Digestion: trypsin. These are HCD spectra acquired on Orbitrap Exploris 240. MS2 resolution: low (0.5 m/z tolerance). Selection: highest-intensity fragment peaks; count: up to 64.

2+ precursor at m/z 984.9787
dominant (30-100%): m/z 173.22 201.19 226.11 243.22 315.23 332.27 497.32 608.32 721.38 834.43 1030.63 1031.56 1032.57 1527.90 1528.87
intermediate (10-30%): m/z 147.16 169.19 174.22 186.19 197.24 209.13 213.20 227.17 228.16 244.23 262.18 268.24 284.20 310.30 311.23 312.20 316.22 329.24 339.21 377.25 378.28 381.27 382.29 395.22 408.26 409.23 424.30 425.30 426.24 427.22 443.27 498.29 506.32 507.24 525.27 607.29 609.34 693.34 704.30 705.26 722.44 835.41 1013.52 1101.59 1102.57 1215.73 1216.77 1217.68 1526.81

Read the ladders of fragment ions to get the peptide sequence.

The precursor, m/z 984.9787 with charge state 2+, has neutral mass 1967.943 Da.

Start at 19.018 (water plus a proton) and follow the y series from the C-terminus:
y1 147.16: +128.14 = K/Q
y2 262.18: +115.02 = D
y3 377.25: +115.07 = D
y4 506.32: +129.07 = E
y5 607.29: +100.97 = T
y6 721.38: +114.09 = N
y7 834.43: +113.05 = L/I
y9 1030.63: +196.20 = perhaps P + V (order unknown)
y10 1101.59: +70.96 = A
y11 1215.73: +114.14 = N
y? 1526.81: +311.08 = a gap, left open
Spacing between the final y ion and MH+: 442.14 = a gap, left open

Reading the b ions from the N-terminus, with a proton (1.007) as the start:
b2 201.19: +200.18 = perhaps A + E, or C + P, or L/I + S, or T + V (order unknown)
b3 315.23: +114.04 = N
b4 443.27: +128.04 = K/Q

Putting the steps together: [200.18]N(K/Q)[311.08]NA[196.20]LNTEDD(K/Q). This is not a full sequence. Mass does not tell L from I, so L stands for either.

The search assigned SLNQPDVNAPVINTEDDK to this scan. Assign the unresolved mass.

200.18 = SL (calculated 200.116)
311.08 = PDV (calculated 311.148)
196.20 = PV (calculated 196.121)
Peptide mass: 1967.944 Da (calculated).

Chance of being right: 99%
Peak annotations:
m/z 147.16: y1
m/z 173.22: a2
m/z 201.19: b2
m/z 262.18: y2
m/z 315.23: b3
m/z 377.25: y3
m/z 425.30: b4-H2O
m/z 426.24: b4-NH3
m/z 443.27: b4
m/z 506.32: y4
m/z 607.29: y5
m/z 608.32: y11 2+
m/z 704.30: y6-NH3
m/z 721.38: y6
m/z 722.44: y6 M+1
m/z 834.43: y7
m/z 1013.52: y9-NH3
m/z 1030.63: y9
m/z 1101.59: y10
m/z 1215.73: y11
m/z 1526.81: y14